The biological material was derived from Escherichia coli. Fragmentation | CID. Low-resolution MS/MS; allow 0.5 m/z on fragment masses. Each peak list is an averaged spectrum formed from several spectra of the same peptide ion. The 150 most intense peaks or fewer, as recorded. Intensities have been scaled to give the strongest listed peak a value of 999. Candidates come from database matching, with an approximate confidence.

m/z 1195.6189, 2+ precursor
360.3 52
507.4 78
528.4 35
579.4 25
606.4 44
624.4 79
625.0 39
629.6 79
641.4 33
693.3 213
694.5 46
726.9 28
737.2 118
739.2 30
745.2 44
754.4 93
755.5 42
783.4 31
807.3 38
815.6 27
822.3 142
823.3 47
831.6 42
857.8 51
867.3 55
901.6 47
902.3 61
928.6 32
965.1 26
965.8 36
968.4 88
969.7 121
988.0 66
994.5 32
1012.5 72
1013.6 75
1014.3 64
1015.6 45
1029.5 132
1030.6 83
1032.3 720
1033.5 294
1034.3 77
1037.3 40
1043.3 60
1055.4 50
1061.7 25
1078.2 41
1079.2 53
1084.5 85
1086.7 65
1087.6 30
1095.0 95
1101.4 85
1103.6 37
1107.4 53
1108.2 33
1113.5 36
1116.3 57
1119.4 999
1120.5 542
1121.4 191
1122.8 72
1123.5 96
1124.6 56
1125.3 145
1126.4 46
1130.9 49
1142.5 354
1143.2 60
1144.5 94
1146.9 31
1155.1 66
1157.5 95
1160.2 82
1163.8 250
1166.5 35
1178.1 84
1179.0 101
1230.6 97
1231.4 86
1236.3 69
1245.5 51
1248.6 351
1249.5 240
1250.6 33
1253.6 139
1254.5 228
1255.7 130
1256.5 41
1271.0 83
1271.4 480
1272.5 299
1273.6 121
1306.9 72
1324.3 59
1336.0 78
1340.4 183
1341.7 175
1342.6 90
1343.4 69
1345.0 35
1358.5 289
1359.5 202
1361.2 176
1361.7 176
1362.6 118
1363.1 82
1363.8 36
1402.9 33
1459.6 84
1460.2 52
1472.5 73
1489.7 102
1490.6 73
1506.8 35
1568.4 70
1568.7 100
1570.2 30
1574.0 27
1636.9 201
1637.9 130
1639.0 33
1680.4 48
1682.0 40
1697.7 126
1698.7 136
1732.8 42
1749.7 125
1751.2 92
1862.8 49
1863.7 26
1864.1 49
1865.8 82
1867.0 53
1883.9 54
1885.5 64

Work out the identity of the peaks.
360.3 = y4 | 606.4 = y6 | 693.3 = y7 | 822.3 = y8 | 1032.3 = y10 | 1119.4 = y11 | 1248.6 = y12 | 1361.7 = y13 | 1489.7 = y14 | 1636.9 = y15 | 1749.7 = y16 | 1862.8 = y17 | 641.4 = b7 | 754.4 = b8 | 1029.5 = b10 | 1142.5 = b11 | 1271.4 = b12 | 1358.5 = b13 | 1568.7 = b15 | 1697.7 = b16 | 1883.9 = b18 | 1101.4 = y11-H2O | 1732.8 = y16-NH3 | 737.2 = b8-NH3 | 1012.5 = b10-NH3 | 1253.6 = b12-H2O | 1254.5 = b12-NH3 | 1341.7 = b13-NH3 | 1865.8 = b18-H2O | 755.5 = b8 M+1 | 823.3 = y8 M+1 | 1030.6 = b10 M+1 | 1033.5 = y10 M+1 | 1120.5 = y11 M+1 | 1249.5 = y12 M+1 | 1255.7 = b12-NH3 M+1 | 1272.5 = b12 M+1 | 1342.6 = b13-NH3 M+1 | 1359.5 = b13 M+1 | 1362.6 = y13 M+1 | 1490.6 = y14 M+1 | 1637.9 = y15 M+1 | 1698.7 = b16 M+1 | 1863.7 = y17 M+1 | 1867.0 = b18-H2O M+1

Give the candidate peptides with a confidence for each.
{"IANASALLM[Oxidation]QLESPLESVM[Oxidation]AAAK": "99%"}